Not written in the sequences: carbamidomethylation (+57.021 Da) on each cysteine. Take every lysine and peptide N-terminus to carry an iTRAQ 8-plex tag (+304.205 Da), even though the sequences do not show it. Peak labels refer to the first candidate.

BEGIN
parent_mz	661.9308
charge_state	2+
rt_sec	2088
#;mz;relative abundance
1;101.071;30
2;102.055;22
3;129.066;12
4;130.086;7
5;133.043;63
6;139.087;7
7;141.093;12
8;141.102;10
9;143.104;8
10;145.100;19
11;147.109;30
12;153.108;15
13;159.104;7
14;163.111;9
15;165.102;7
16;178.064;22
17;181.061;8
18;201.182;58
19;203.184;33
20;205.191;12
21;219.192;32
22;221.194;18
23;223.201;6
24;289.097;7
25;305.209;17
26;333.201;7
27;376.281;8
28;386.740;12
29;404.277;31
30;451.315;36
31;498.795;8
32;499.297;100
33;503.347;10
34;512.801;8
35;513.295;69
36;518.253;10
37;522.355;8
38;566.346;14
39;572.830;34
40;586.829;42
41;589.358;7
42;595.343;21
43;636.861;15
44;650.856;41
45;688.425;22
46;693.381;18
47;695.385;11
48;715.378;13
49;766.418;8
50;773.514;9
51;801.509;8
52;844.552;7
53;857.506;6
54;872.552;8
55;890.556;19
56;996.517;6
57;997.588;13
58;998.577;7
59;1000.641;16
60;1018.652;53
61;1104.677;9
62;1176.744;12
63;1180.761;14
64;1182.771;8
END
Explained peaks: 101.07 imm Q; 305.21 tag ion; 376.28 a1; 404.28 b1; 451.32 y1; 503.35 b2; 522.36 y2; 688.43 b4; 773.51 a5; 801.51 b5; 844.55 a6; 872.55 b6
First choice: VVGQLAK 0.45; else VVGQIAK 0.45
The I/L forms fit the peaks equally well.

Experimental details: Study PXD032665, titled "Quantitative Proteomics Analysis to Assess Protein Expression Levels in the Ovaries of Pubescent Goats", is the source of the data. The sample under study is from Capra hircus. Sample details: strain: Anhui white goat; material: ovary; itraq mix: prepubertal and pubertal ovaries. Proteolytic enzyme: trypsin. MS/MS acquired on Q Exactive HF.